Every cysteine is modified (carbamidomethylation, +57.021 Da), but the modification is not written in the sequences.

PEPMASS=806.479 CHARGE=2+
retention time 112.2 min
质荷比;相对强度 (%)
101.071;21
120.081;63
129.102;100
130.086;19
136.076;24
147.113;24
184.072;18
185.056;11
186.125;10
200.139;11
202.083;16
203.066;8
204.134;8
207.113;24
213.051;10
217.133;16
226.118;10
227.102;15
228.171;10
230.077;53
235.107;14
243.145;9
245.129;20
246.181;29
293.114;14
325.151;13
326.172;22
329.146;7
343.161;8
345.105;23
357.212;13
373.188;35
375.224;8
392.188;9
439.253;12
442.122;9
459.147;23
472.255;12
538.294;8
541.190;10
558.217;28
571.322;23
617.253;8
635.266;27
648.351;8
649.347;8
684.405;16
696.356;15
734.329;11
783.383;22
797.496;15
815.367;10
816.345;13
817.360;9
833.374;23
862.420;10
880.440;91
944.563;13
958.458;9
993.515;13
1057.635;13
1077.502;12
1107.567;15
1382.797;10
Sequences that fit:
1. KTPEVLFLLGGPGVGK - 0.99
PTMs: none
Theoretical neutral mass: 1610.9396 Da
Intensity explained: 27%
Neutral mass: 1610.943 Da
Order taken from the database: K1-T2, P3-V5, G10-V14
Fragment assignments:
129.102	y1-18
120.081	imm. F
147.113	y1
571.322	y7
130.086	y1-17
684.405	y8
797.496	y9
944.563	y10
1057.635	y11
186.125	y2-18
1382.797	y14
204.134	y2
538.294	b5-17
Further peaks fit a co-eluting peptide: NDDNVKFPFQVSFSDENKNLPSGTYEVK (4+), giving b2 230.077, y2 246.181, b3 345.105, y3 375.224, b4 459.147, b5 558.217, y6 696.356, y8 880.440, b9 1077.502, y10 1107.567

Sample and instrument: The analysed material came from Dreissena rostriformis bugensis. Conditions of this sample: material: digestive gland. Digestion enzyme: trypsin. Instrument | Q Exactive HF-X.